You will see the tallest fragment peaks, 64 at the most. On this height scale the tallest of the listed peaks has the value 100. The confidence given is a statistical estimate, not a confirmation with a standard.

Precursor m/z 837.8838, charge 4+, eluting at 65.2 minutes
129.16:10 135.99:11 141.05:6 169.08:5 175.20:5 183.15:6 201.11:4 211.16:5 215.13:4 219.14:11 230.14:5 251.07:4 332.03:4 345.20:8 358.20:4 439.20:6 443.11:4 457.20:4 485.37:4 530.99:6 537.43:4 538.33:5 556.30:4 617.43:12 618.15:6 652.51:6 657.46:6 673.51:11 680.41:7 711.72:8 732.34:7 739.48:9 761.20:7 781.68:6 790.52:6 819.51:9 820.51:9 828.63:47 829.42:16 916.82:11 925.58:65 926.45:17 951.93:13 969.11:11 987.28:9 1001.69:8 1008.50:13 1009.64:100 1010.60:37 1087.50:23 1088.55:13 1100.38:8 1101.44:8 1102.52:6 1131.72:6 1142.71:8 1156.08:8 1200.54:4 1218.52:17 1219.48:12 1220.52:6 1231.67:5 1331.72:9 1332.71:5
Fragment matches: 175.20 [y1 +R], 345.20 [y3 +LG], 819.51 [y16(2+)], 925.58 [y18(2+) +PD], 617.43 [y18(3+)], 1009.64 [y20(2+) +PA], 673.51 [y20(3+)], 1131.72 [y22(2+) +ML], 251.07 [b2 +HI], 219.14 [b4(2+) +VS], 680.41 [b6 +WG], 1087.50 [b9 +YED], 1218.52 [b10 +M], 1331.72 [b11 +L], 215.13 [y2-NH3], 951.93 [y19-H2O(2+)], 1200.54 [b10-H2O], 135.99 [Imm-Y], 1088.55 [b9 iso1], 1219.48 [b10 iso1], 1332.71 [b11 iso1]
Likeliest peptide: HIVSWGYEDMLPAPDSNTGSSSENKDADLGR [high, 90%]
Mods: none; Molecular formula: C141H214N40O53S; Theoretical neutral mass: 3347.5001 Da; Intensity explained: 49%; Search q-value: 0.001; Species: Mus musculus; Measured neutral mass: 3347.506 Da; Order not fixed by the main ion series: H1-I2, V3-S4, W5-G6, Y7-D9, P12-A13, P14-D15, S16-D28, L29-G30

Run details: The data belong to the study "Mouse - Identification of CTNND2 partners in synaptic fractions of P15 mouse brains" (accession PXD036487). The sample comes from Mus musculus. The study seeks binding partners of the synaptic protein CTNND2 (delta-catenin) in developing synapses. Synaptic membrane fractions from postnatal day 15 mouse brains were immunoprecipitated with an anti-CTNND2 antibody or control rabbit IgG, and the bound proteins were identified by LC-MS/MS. Proteins were subjected to digestion with trypsin. The instrument was Orbitrap Fusion, and the fragmentation method was HCD. Low-resolution MS/MS; allow 0.5 m/z on fragment masses.